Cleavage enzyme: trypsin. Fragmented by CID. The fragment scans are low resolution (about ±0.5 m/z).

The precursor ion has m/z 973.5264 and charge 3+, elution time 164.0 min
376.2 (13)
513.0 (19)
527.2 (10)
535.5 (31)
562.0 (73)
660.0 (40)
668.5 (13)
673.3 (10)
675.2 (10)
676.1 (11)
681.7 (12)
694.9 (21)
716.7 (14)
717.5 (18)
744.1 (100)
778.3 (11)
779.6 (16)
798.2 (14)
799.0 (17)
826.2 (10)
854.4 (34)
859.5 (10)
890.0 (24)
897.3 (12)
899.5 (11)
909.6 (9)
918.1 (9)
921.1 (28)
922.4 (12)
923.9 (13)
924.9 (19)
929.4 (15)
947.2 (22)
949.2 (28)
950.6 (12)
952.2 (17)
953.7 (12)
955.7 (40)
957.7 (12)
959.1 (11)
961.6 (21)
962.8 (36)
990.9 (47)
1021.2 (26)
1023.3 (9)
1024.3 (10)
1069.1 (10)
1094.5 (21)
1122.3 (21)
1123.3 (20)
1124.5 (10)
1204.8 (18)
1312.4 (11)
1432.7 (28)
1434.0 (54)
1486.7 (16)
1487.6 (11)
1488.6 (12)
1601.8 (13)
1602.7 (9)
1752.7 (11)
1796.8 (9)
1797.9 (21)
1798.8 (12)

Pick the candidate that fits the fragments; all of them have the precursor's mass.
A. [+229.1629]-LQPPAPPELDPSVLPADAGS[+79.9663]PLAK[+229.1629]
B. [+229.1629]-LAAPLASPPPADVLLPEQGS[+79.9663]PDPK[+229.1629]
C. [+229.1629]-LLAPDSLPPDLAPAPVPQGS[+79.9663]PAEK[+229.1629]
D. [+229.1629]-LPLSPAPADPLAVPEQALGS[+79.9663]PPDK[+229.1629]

Answer: C, [+229.1629]-LLAPDSLPPDLAPAPVPQGS[+79.9663]PAEK[+229.1629].

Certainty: near certain, 99%
Peak assignments: [(376.2, "y1"), (527.2, "b3"), (562.0, "y8 2+"), (660.0, "y10 2+"), (673.3, "y4"), (694.9, "y12-H3PO4 2+"), (744.1, "y12 2+"), (779.6, "y13 2+"), (897.3, "y6"), (899.5, "b16 2+"), (990.9, "y17 2+"), (1122.3, "y8"), (1432.7, "b12"), (1486.7, "y12"), (1487.6, "y12 isotope")]